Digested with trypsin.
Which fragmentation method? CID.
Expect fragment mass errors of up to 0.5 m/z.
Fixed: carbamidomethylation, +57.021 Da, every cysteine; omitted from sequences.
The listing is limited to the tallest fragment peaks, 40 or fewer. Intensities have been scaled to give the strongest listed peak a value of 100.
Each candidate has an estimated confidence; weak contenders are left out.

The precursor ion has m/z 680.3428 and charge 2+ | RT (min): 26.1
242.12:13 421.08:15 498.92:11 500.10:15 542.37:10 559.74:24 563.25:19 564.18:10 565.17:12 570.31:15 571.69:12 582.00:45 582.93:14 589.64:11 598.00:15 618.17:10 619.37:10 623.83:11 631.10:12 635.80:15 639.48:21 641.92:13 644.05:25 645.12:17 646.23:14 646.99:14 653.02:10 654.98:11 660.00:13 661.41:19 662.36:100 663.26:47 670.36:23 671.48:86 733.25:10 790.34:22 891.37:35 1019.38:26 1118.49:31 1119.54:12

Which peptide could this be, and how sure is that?
IQVQTGNCGQVR, probability 99%

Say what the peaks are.
242.12 [b2], 542.37 [a5], 559.74 [y10++], 570.31 [b5], 623.83 [y11++], 671.48 [precursor-H2O++], 733.25 [y6], 790.34 [y7], 891.37 [y8], 1019.38 [y9], 1118.49 [y10], 1119.54 [y10 iso1]

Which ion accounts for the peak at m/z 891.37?
The annotation at m/z 891.37 is y8, which stands for the last 8 residues (TGNCGQVR), charge 1+.

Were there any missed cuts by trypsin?
It has none.

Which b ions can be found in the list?
b2 and b5.